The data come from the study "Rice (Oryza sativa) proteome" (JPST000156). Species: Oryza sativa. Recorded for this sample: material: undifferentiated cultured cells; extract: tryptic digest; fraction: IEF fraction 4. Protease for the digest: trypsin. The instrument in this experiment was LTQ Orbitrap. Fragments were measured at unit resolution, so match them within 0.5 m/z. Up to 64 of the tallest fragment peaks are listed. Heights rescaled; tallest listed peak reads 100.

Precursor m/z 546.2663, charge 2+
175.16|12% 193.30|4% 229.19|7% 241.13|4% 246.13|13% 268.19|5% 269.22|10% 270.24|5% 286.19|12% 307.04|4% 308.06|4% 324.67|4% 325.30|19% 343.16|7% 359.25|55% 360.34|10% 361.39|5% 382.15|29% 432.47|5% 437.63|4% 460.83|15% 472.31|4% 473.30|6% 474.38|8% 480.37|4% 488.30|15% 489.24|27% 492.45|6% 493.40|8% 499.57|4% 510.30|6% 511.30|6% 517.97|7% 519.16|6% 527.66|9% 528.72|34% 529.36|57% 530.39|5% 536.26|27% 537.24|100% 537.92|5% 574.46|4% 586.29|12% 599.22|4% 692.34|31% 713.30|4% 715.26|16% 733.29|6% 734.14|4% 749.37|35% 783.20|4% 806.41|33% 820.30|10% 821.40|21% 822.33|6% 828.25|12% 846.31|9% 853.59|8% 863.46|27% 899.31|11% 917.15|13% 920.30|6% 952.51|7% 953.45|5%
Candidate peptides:
1) GGGGGGGFGELAR | very high
Modifications: none
Molecular formula: C45H70N16O16
Monoisotopic mass: 1090.5156 Da
Precursor error: +2.3 ppm
Organism: Oryza sativa
Neutral mass: 1090.518 Da
Residues the ladder does not order: F8-G9
Annotation: 175.16: y1, 246.13: y2, 359.25: y3, 488.30: y4, 692.34: y6, 749.37: y7, 806.41: y8, 863.46: y9, 460.83: y10++, 489.24: y11++, 286.19: b5, 343.16: b6, 733.29: b10, 846.31: b11, 268.19: b5-H2O, 382.15: b7-H2O, 586.29: b9-H2O, 715.26: b10-H2O, 899.31: b12-H2O, 537.24: precursor-H2O++, 360.34: y3 isotope